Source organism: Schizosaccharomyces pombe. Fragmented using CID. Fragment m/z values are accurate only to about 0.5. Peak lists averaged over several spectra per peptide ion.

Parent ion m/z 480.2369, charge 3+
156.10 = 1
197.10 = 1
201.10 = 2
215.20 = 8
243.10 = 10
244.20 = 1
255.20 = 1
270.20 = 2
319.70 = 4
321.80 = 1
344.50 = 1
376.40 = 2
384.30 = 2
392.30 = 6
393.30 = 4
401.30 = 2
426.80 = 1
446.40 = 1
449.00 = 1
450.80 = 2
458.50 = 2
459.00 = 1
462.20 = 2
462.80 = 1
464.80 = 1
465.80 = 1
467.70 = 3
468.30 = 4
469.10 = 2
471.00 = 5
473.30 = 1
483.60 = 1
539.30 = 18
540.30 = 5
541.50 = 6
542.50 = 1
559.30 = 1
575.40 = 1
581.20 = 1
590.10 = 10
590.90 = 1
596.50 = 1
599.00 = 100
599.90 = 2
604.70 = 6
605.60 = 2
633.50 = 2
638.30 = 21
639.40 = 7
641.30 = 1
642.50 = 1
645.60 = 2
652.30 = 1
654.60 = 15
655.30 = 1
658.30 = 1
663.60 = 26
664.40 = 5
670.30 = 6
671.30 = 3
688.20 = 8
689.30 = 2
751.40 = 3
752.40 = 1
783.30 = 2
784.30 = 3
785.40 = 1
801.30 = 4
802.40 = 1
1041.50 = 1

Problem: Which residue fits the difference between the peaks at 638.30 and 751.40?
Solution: The gap equals 113.10 and corresponds to leucine or isoleucine (L/I), which has a residue mass of 113.08.

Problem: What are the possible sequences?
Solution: IEDDNTLVFHVH
Confidence in the match: 0.99
Lower-ranked matches: none in contention

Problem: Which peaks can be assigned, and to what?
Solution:
mz,ion
539.30,y4
638.30,y5 +V
319.70,y5²⁺
751.40,y6 +L
541.50,y9²⁺ +DNT
599.00,y10²⁺ +D
663.60,y11²⁺ +E
243.10,b2 +IE
688.20,b6
801.30,b7 +L
670.30,b6-H2O
783.30,b7-H2O
784.30,b7-NH3
215.20,a2
590.10,y10-H2O²⁺ or y10-NH3²⁺
654.60,y11-H2O²⁺ or y11-NH3²⁺
540.30,y4 M+1
639.40,y5 M+1
671.30,b6-H2O M+1
689.30,b6 M+1
752.40,y6 M+1
785.40,b7-NH3 M+1
802.40,b7 M+1

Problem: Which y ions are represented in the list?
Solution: y4, y5, y6, y9, y10 and y11.

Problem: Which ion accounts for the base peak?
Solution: For m/z 599.00, the assignment is y10²⁺: the last 10 residues (DDNTLVFHVH), charge 2+.

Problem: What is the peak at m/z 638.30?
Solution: What appears at m/z 638.30 is y5, namely the last 5 residues (VFHVH), charge 1+.